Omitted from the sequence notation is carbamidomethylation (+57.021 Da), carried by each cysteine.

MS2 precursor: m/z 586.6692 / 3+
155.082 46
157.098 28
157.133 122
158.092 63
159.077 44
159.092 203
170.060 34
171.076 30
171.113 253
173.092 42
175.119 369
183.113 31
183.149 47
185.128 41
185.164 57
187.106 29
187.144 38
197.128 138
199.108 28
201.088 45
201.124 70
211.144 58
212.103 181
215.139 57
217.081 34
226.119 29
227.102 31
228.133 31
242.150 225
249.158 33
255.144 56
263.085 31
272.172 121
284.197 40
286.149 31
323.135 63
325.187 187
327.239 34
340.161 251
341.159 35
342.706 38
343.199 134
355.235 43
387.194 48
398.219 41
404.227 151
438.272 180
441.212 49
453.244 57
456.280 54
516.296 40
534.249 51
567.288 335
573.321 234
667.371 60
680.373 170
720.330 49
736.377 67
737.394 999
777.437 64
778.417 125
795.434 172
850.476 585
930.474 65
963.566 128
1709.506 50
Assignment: IGALTPNQLLGLYTQR - 99%
Mods: none; Elemental formula: C79H132N22O23; Precursor mass error: +1.3 ppm; Cleavages seen: 12 of 15; From protein: Antifreeze glycopeptide polyprotein (SPO1633, Q5LSY1); Location: 291-306; Species: Ruegeria pomeroyi; Precursor neutral mass: 1756.986 Da; Order not shown by the fragments: I1-G2, P6-N7, T14-Q15
Identified fragments:
* 175.119 = y1
* 404.227 = y3
* 567.288 = y4
* 680.373 = y5
* 737.394 = y6
* 850.476 = y7
* 963.566 = y8
* 171.113 = b2
* 242.150 = b3
* 355.235 = b4
* 456.280 = b5
* 667.371 = b7
* 795.434 = b8
* 158.092 = y1-NH3
* 286.149 = y2-NH3
* 387.194 = y3-NH3
* 438.272 = b5-H2O
* 778.417 = b8-NH3
* 327.239 = a4
* 157.133 = internal-AL-CO
* 185.128 = internal-AL
* 187.144 = internal-LT-CO
* 197.128 = internal-LT-H2O
* 199.108 = internal-TP
* 212.103 = internal-PN
* 215.139 = internal-LT
* 284.197 = internal-LLG
* 340.161 = internal-PNQ
* 343.199 = internal-GALT
* 441.212 = internal-TPNQ
* 453.244 = internal-PNQL

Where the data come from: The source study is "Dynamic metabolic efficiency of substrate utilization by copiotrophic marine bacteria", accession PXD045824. Species in the dataset: Alteromonas macleodii and Ruegeria pomeroyi DSS-3. Conditions of this sample: strain: DSS-3; material: cells; medium: acetate. The digestion used trypsin. Instrument = Orbitrap Fusion.